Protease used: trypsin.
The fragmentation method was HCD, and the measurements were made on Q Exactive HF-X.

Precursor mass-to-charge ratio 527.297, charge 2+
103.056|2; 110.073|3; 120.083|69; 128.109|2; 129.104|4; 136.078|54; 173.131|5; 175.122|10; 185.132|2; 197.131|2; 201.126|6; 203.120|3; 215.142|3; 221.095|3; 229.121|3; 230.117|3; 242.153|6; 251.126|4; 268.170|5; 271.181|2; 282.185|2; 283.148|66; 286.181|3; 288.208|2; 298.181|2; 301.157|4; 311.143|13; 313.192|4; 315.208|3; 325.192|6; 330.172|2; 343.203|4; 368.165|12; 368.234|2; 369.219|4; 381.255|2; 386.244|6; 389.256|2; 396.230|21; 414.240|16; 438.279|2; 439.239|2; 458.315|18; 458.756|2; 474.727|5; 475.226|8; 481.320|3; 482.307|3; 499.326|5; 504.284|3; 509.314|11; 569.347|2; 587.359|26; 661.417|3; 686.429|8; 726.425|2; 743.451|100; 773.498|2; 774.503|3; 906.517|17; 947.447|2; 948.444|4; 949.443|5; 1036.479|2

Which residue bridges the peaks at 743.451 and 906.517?
The match is tyrosine (Y): gap 163.066, residue mass 163.063.

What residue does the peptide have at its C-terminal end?
Arginine (R)

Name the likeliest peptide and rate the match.
FYGVEGLIR
Confidence: 0.99

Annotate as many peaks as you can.
120.083 -> imm(F); 136.078 -> imm(Y); 175.122 -> y1; 201.126 -> internal VE-CO; 221.095 -> internal YG; 229.121 -> internal VE; 271.181 -> y2-NH3; 283.148 -> a2; 288.208 -> y2; 311.143 -> b2; 368.165 -> b3; 458.315 -> y4; 569.347 -> y5-H2O; 587.359 -> y5; 686.429 -> y6; 726.425 -> y7-NH3; 743.451 -> y7; 906.517 -> y8